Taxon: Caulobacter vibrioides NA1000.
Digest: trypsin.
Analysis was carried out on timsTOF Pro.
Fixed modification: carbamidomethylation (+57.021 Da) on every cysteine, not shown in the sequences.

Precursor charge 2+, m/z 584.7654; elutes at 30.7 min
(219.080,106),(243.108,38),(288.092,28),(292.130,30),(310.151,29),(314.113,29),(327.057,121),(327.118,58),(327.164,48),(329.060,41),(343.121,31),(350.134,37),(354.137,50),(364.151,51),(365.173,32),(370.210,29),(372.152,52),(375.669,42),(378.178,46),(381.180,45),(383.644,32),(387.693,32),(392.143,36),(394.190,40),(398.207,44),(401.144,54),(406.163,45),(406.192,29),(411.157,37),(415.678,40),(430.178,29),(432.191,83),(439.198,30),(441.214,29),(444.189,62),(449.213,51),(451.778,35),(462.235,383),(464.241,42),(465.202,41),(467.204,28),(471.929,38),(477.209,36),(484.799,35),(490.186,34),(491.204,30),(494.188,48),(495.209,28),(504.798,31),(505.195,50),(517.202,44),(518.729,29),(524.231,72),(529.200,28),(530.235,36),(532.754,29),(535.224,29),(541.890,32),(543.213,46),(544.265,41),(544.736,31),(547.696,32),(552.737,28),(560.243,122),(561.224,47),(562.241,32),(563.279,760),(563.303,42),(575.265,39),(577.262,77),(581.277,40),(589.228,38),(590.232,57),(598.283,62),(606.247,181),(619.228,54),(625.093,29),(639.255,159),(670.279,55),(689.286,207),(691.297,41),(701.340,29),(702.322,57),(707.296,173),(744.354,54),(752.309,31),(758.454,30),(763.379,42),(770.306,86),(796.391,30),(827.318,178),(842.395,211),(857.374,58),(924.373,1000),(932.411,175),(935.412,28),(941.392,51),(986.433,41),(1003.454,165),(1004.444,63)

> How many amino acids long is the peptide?
12 residues long.

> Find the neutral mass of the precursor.
Computed: 1167.516 Da. Method: (m/z − 1.00728) × 2.

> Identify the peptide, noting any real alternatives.
GGQYAETPAGAF
Est. probability: 0.99

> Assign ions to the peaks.
462.235: y5+
563.279: y6+
243.108: b3+
477.209: b5+
606.247: b6+
707.296: b7+
932.411: b10+
1003.454: b11+
589.228: b6-NH3+
689.286: b7-H2O+
857.374: b9-H2O+
986.433: b11-NH3+
449.213: a5+
327.164: internal-TPAG
364.151: internal-YAE

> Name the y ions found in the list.
y5 and y6.

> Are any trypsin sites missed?
There are none.

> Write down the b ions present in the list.
b3, b5, b6, b7, b10 and b11.